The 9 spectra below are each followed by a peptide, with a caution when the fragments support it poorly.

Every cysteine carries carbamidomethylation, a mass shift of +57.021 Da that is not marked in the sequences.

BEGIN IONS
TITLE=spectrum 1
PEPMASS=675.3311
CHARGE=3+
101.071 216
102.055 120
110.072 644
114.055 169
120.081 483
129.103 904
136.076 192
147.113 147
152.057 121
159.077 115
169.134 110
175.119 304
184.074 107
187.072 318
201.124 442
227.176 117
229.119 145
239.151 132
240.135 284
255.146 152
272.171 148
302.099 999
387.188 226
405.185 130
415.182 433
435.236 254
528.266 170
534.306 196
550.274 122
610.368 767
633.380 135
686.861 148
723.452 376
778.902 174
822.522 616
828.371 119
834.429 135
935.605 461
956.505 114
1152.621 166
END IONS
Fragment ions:
101.071 → Imm-Q
102.055 → Imm-E
110.072 → Imm-H
114.055 → b1
136.076 → Imm-Y
175.119 → y1
435.236 → y3
534.306 → y4
633.380 → y5
686.861 → y12-H3PO4 2+
778.902 → y14-H3PO4 2+
956.505 → y8
1152.621 → y10
Top candidate: [Acetyl]-AQKPSHT[Phospho]PVGEHVVPYR
Chance of being right: 98%
Precursor neutral mass: 2022.971 Da

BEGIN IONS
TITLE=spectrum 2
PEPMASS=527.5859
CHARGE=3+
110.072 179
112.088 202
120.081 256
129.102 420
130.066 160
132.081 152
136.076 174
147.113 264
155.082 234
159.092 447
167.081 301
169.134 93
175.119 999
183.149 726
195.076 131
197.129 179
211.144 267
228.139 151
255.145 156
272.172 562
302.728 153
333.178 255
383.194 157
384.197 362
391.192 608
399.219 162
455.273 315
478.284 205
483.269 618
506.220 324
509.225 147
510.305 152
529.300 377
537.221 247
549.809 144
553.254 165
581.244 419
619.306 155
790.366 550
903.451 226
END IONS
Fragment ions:
112.088 → Imm-R-NH3
175.119 → y1
384.197 → b4-H3PO4
391.192 → y3
483.269 → b5-H3PO4
506.220 → y4
581.244 → b5
619.306 → y5
790.366 → y7
903.451 → y8
Top candidate: RGS[Phospho]TVPLGNLDSER
Chance of being right: 70%
Close rivals: RGST[Phospho]VPLGNLDSER (prob. 30%)
Precursor neutral mass: 1579.736 Da

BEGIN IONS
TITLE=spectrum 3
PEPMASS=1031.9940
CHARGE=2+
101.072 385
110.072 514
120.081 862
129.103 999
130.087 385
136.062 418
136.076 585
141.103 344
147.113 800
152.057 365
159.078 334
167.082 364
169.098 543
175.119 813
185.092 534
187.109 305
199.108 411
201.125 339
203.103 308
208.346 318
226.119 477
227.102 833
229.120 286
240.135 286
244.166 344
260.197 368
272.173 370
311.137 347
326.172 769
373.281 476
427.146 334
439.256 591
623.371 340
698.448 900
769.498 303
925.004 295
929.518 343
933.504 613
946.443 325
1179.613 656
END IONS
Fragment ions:
129.103 → y1-H2O
130.087 → y1-NH3
136.076 → Imm-Y
147.113 → y1
169.098 → b2-H2O
187.109 → b2
260.197 → y2
326.172 → int. PEV
373.281 → y3
439.256 → int. PEVL
698.448 → y6
929.518 → y8
1179.613 → y10
Top candidate: VSTGS[Phospho]TGTISYCAPEVLIK
Chance of being right: 40%
Close rivals: VSTGST[Phospho]GTISYCAPEVLIK (prob. 20%); VSTGSTGT[Phospho]ISYCAPEVLIK (prob. 10%); VST[Phospho]GSTGTISYCAPEVLIK (prob. 10%)
Precursor neutral mass: 2061.973 Da

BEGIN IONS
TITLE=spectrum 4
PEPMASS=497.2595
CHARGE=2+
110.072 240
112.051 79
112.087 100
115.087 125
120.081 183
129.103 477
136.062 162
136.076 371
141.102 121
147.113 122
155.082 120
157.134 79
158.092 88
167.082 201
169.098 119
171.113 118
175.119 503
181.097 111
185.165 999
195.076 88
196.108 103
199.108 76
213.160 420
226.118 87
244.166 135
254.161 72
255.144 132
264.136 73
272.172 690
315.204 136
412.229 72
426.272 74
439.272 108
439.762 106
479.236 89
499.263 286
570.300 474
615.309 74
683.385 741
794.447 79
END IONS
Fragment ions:
112.087 → Imm-R-NH3
158.092 → y1-NH3
175.119 → y1
185.165 → a2
213.160 → b2
254.161 → y2-H2O
255.144 → y2-NH3
272.172 → y2
412.229 → y4-H3PO4
499.263 → y5-H3PO4
570.300 → y6-H3PO4
683.385 → y7-H3PO4
Top candidate: VILASAS[Phospho]PR
Chance of being right: 80%
Close rivals: VILAS[Phospho]ASPR (prob. 20%)
Precursor neutral mass: 992.504 Da

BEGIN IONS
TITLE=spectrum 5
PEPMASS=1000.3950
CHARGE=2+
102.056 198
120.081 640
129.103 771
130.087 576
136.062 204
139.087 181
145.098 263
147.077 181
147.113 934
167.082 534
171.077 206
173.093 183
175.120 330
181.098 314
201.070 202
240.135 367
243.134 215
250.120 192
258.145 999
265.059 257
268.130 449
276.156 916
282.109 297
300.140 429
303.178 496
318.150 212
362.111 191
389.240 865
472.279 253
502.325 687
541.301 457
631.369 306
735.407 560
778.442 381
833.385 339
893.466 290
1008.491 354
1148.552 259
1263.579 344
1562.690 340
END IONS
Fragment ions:
102.056 → Imm-E
120.081 → Imm-F
129.103 → y1-H2O
130.087 → y1-NH3
145.098 → a2
147.113 → y1
173.093 → b2
243.134 → int. EL
258.145 → y2-H2O
265.059 → int. PS[Phospho]
276.156 → y2
389.240 → y3
502.325 → y4
631.369 → y5
778.442 → y6
893.466 → y7
1008.491 → y8
1148.552 → y10-H3PO4
1263.579 → y11-H3PO4
Top candidate: ATPS[Phospho]TTDS[Phospho]ADDFELLEK
Chance of being right: 45%
Close rivals: ATPST[Phospho]TDS[Phospho]ADDFELLEK (prob. 30%); ATPSTT[Phospho]DS[Phospho]ADDFELLEK (prob. 15%); AT[Phospho]PSTTDS[Phospho]ADDFELLEK (prob. 5%)
Precursor neutral mass: 1998.775 Da

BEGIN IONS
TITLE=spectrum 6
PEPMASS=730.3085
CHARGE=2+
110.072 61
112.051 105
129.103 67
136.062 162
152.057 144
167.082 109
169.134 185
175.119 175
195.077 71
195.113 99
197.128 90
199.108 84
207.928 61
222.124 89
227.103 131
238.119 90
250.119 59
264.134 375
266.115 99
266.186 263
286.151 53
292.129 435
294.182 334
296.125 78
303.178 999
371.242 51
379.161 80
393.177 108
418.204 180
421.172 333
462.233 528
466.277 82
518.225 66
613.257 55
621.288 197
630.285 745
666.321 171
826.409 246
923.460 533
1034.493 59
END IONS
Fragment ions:
169.134 → int. PV-CO
175.119 → y1
195.113 → int. PP
197.128 → int. PV
199.108 → int. PE-CO
227.103 → int. PE
286.151 → y2-NH3
294.182 → int. PPV
303.178 → y2
418.204 → y3
462.233 → y8 2+
613.257 → y5-NH3
621.288 → int. PPVPDD
630.285 → y5
826.409 → y7
923.460 → y8
1034.493 → y9-H2O
Top candidate: [Acetyl]-TS[Phospho]PEPPVPDDQR
Chance of being right: 90%
Close rivals: [Acetyl]-T[Phospho]SPEPPVPDDQR (prob. 10%)
Precursor neutral mass: 1458.602 Da

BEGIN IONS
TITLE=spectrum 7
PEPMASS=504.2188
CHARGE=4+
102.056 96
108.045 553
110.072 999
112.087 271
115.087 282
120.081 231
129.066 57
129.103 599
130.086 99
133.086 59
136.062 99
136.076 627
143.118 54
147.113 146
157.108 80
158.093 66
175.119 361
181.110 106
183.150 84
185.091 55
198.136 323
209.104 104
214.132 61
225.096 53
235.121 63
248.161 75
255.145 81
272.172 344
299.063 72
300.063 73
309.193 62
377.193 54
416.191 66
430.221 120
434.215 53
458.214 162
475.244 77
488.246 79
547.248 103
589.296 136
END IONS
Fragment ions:
102.056 → Imm-E
110.072 → Imm-H
112.087 → Imm-R-NH3
120.081 → Imm-F
136.076 → Imm-Y
157.108 → y1-H2O
158.093 → y1-NH3
175.119 → y1
214.132 → b2
255.145 → y2-NH3
272.172 → y2
430.221 → b4-H3PO4
488.246 → y4
547.248 → b10-H3PO4 2+
589.296 → y5
Top candidate: RGS[Phospho]FTSSHHNYATSEPR
Chance of being right: 45%
Close rivals: RGSFTSS[Phospho]HHNYATSEPR (prob. 15%); RGSFTS[Phospho]SHHNYATSEPR (prob. 15%); RGSFT[Phospho]SSHHNYATSEPR (prob. 10%)
Precursor neutral mass: 2012.846 Da

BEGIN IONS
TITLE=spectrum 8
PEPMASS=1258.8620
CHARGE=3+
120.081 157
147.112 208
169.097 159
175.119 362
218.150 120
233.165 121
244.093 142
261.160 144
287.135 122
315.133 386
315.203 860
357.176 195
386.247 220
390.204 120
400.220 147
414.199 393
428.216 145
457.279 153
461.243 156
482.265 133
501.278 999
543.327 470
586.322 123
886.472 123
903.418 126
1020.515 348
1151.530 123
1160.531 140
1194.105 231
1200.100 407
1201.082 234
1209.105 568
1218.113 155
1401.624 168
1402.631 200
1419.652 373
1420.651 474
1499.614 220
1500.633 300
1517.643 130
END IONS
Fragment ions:
120.081 → Imm-F
175.119 → y1
233.165 → a2
244.093 → int. EGG
261.160 → b2
390.204 → b3
461.243 → b4
501.278 → y5
886.472 → y9
Top candidate: FLEAVPNNNPS[Phospho]PSPDDEGGDPDENDADGNTIPAASR
Chance of being right: 35%
Close rivals: FLEAVPNNNPSPS[Phospho]PDDEGGDPDENDADGNTIPAASR (prob. 25%)
Precursor neutral mass: 3773.564 Da

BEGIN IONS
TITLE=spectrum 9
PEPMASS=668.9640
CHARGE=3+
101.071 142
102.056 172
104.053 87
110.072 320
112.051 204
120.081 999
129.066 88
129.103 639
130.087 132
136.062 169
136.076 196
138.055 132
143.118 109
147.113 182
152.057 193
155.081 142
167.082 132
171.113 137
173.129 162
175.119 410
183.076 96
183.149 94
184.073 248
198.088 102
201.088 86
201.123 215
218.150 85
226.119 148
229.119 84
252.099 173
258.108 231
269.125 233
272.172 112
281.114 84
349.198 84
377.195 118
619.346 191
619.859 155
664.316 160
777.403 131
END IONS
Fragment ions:
101.071 → Imm-Q
102.056 → Imm-E
110.072 → Imm-H
129.103 → y1-H2O
130.087 → y1-NH3
147.113 → y1
198.088 → b2-H3PO4
269.125 → b3-H3PO4
Top candidate: S[Phospho]QAAGLDLAAEDDGHGNRK
Chance of being right: 60%
Precursor neutral mass: 2003.870 Da

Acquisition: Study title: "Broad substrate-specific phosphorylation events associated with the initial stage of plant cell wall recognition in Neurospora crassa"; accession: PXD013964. Sample: Neurospora crassa. Digestion protease: trypsin. Mass spectrometer: Q Exactive.